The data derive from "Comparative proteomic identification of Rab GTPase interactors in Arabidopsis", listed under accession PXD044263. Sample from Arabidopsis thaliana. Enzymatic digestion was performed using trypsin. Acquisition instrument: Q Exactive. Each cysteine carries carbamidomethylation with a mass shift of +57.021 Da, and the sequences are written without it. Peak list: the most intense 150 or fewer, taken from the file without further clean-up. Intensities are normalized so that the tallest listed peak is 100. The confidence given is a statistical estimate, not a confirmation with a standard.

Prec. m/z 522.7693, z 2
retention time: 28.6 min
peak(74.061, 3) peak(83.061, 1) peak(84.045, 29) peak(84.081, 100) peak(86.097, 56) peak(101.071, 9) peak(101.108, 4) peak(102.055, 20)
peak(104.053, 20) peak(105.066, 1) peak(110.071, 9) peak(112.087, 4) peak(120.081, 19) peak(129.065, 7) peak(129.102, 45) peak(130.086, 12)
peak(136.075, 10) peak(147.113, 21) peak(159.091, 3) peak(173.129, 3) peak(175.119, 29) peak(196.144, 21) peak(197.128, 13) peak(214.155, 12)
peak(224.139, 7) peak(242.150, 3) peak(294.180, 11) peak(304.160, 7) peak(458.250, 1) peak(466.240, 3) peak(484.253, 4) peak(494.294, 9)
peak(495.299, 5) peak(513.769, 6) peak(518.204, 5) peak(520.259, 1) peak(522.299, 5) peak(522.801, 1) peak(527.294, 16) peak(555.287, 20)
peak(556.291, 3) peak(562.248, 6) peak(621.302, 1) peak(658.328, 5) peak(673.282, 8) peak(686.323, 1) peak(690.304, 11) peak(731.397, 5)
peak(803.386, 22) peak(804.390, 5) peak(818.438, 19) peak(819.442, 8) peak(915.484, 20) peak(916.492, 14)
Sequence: QIIQEEER 99%
Molecular formula: C43H73N13O17
Error: -0.7 ppm
Explained intensity: 34%
Backbone bonds with an ion: 5 of 7
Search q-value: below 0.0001
Labelled peaks: 86.10 = immonium L/I, 84.05 = immonium E-H2O, 175.12 = y1, 803.39 = y6, 102.06 = immonium E, 214.16 = a2, 690.30 = y5, 101.07 = a1, 673.28 = y5-NH3, 224.14 = b2-H2O, 304.16 = y2, 562.25 = y4, 513.77 = parent-H2O²⁺, 804.39 = y6+i, 112.09 = immonium R-NH3, 242.15 = b2